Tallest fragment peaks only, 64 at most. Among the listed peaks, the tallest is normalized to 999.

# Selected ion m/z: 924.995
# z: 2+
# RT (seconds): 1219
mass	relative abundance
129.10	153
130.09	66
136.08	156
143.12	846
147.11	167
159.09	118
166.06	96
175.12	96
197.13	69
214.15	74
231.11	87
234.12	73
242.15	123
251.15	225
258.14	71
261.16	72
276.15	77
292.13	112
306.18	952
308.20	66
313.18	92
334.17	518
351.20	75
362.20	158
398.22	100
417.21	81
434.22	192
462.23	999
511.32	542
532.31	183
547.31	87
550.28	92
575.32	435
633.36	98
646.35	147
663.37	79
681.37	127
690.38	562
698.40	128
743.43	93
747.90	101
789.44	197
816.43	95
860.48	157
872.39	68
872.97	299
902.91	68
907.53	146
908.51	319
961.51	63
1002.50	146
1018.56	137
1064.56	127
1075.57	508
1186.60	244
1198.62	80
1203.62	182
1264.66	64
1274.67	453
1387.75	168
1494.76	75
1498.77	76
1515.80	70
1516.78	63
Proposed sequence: (+57.02)-LYQLAQGGTAVGTGLNTK (0.50) or (+57.02)-IYQLAQGGTAVGTGLNTK (0.20)
Mass alone cannot separate the I and L versions.
Measured neutral mass: 1847.975 Da
What each peak is (first sequence): y1-18 = 129.10 | y1-17 = 130.09 | immonium Y = 136.08 | a1 = 143.12 | y1 = 147.11 | int QL-28 = 214.15 | int QL = 242.15 | int VGT = 258.14 | int YQ = 292.13 | a2 = 306.18 | int QLA = 313.18 | b2 = 334.17 | y3 = 362.20 | b3 = 462.23 | y5 = 532.31 | b4 = 575.32 | b5 = 646.35 | y7 = 690.38 | y8 = 789.44 | y9 = 860.48 | y11 = 1018.56 | y12 = 1075.57 | y13-17 = 1186.60 | b12-18 = 1198.62 | y13 = 1203.62 | y14 = 1274.67 | y15 = 1387.75 | y16-17 = 1498.77 | y16 = 1515.80

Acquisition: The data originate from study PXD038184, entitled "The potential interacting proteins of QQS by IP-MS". Biological source: Arabidopsis thaliana. The sample: material: anthers; time: flower stage 12-15; extract: immunoprecipitate. Digested with trypsin. Mass spectrometer: LTQ. Fragmentation method: HCD.